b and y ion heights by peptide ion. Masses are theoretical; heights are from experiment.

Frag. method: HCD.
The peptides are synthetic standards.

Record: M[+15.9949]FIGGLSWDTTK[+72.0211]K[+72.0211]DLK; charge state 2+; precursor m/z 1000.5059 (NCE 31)
'147.113': 15 (y1),
'260.197': 12 (y2),
'295.111': 84 (b2),
'375.224': 18 (y3),
'408.195': 100 (b3),
'465.217': 6 (b4),
'522.238': 17 (b5),
'575.340': 24 (y4),
'635.322': 7 (b6),
'639.832': 1 (y9(2+)),
'722.354': 4 (b7),
'768.401': 1 (y12(2+)),
'775.456': 8 (y5),
'853.454': 6 (y14(2+)),
'876.504': 9 (y6),
'926.988': 1 (y15(2+)),
'977.551': 15 (y7),
'1023.460': 1 (b9),
'1092.578': 31 (y8),
'1124.508': 1 (b10),
'1225.556': 1 (b11),
'1278.658': 17 (y9),
'1365.690': 52 (y10),
'1478.774': 8 (y11),
'1535.795': 13 (y12),
'1592.817': 44 (y13),
'1705.901': 9 (y14)

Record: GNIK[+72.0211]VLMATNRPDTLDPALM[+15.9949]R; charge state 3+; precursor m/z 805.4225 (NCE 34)
'172.072': 52 (b2),
'175.119': 41 (y1),
'285.156': 31 (b3),
'485.272': 24 (b4),
'584.340': 19 (b5),
'603.328': 100 (y5),
'707.859': 8 (y12(2+)),
'758.383': 13 (y13(2+)),
'793.901': 32 (y14(2+)),
'859.422': 23 (y15(2+)),
'915.964': 62 (y16(2+)),
'932.487': 15 (y8),
'965.498': 51 (y17(2+)),
'1065.556': 22 (y18(2+)),
'1120.574': 8 (b20(2+))

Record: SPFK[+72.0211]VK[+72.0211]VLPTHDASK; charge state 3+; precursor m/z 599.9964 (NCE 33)
'147.113': 5 (y1),
'185.092': 5 (b2),
'234.145': 2 (y2),
'279.138': 2 (y5(2+)),
'305.182': 5 (y3),
'332.160': 4 (b3),
'378.188': 23 (y7(2+)),
'416.234': 16 (b6(2+)),
'420.209': 7 (y4),
'434.730': 4 (y8(2+)),
'532.277': 19 (b4),
'557.268': 15 (y5),
'584.322': 2 (y10(2+)),
'631.345': 27 (b5),
'633.856': 3 (y11(2+)),
'658.315': 14 (y6),
'733.914': 2 (y12(2+)),
'755.368': 100 (y7),
'807.448': 3 (y13(2+)),
'831.461': 27 (b6),
'868.452': 18 (y8),
'930.529': 17 (b7),
'967.521': 9 (y9),
'1167.637': 6 (y10),
'1266.705': 3 (y11)

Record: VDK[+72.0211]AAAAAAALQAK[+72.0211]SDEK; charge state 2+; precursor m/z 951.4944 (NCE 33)
'147.113': 19 (y1),
'215.103': 7 (b2),
'276.155': 20 (y2),
'391.182': 12 (y3),
'415.219': 100 (b3),
'478.214': 55 (y4),
'486.256': 28 (b4),
'557.293': 25 (b5),
'628.330': 23 (b6),
'678.330': 68 (y5),
'699.367': 20 (b7),
'749.368': 76 (y6),
'770.404': 16 (b8),
'841.441': 10 (b9),
'877.426': 39 (y7),
'878.442': 6 (b17(2+)),
'990.510': 47 (y8),
'1061.547': 63 (y9),
'1132.584': 72 (y10),
'1203.622': 83 (y11),
'1274.659': 78 (y12),
'1345.696': 61 (y13),
'1416.733': 49 (y14),
'1487.770': 23 (y15)